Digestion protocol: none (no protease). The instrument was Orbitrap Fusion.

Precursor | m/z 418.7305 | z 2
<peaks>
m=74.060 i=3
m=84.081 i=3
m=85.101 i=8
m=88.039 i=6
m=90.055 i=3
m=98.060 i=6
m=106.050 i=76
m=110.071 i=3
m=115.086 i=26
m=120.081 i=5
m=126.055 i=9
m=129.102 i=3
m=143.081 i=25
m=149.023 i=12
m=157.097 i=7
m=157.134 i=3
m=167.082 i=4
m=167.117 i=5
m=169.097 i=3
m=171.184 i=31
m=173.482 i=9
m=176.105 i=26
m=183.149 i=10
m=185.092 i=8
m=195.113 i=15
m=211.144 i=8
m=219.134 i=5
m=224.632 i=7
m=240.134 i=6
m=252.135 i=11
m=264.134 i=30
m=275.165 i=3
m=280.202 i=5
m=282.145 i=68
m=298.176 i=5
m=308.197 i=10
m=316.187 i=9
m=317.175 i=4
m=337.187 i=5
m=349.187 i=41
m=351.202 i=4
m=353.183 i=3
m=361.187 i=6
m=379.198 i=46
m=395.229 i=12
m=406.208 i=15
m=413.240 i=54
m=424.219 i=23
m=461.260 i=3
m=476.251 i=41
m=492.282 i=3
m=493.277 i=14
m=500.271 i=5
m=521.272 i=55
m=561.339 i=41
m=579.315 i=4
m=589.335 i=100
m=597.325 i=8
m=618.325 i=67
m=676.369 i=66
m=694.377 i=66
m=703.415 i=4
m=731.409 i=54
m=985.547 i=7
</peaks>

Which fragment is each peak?
106.050 y1, 219.134 y2, 316.187 y3, 413.240 y4, 500.271 y5, 597.325 y6, 694.377 y7, 143.081 b2, 240.134 b3, 337.187 b4, 424.219 b5, 521.272 b6, 618.325 b7, 731.409 b8, 88.039 y1-18, 298.176 y3-18, 395.229 y4-18, 579.315 y6-18, 676.369 y7-18, 406.208 b5-18, 115.086 a2, 493.277 a6, 703.415 a8, 157.097 int(PS-28), 167.082 int(PS-18), 167.117 int(PP-28), 169.097 int(AP), 183.149 int(PL-28), 185.092 int(PS), 195.113 int(PP), 211.144 int(PL), 264.134 int(PPS-18), 282.145 int(PPS), 308.197 int(PPL), 353.183 int(APPS), 379.198 int(PPSP), 476.251 int(PPSPP), 492.282 int(PSPPL), 589.335 int(PPSPPL)

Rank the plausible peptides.
AAPPSPPLS (confidence 98%)

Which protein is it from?
Extracellular matrix protein 1 (ECM1, Q16610), residues 44 to 52.

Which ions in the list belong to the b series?
b2, b3, b4, b5, b6, b7 and b8.